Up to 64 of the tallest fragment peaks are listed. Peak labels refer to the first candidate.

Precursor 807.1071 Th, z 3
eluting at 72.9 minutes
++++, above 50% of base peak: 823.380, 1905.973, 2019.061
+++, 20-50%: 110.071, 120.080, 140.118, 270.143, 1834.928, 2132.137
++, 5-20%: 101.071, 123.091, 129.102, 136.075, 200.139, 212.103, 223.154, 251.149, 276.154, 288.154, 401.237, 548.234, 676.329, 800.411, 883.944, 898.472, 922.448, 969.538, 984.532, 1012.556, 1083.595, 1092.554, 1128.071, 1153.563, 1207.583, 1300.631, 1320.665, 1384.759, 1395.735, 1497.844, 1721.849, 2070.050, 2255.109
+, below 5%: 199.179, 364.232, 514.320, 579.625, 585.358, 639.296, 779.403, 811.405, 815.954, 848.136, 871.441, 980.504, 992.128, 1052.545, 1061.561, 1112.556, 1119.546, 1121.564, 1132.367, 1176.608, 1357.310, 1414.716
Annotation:
136.08  Imm-Y
270.14  b3-18
276.15  y2
288.15  b3
401.24  b4
514.32  b5
548.23  internal PSYAE
585.36  b6
639.30  y5
676.33  internal PSYAEK
823.38  y7
922.45  y8
1092.55  y10
1207.58  y11
1320.67  y12
1384.76  b14
1497.84  b15
1721.85  y16
1834.93  y17
1905.97  y18
2019.06  y19
2132.14  y20
Potential peptides:
* SSIIIALTDGKLDGLVPSYAEKE [99%]
Chemical formula: C108H179N25O37 | Calculated mass: 2418.2894 Da | Intensity explained: 57% | Bond coverage: 13 of 22 | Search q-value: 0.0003 | Protein's organism: Bos taurus | Measured neutral mass: 2418.299 Da

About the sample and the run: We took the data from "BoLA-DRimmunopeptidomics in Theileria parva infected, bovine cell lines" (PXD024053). Origin (species): Bos taurus. Immunopeptidomics of Theileria parva-infected bovine lymphocyte cell lines with defined BoLA genotypes, to identify parasite peptides presented by BoLA-I and BoLA-DR as candidate T-cell antigens. These runs hold BoLA-DR (ILA-21) eluted peptides from individual cell lines, split into pooled odd and even HPLC fractions. The samples were not digested with a protease.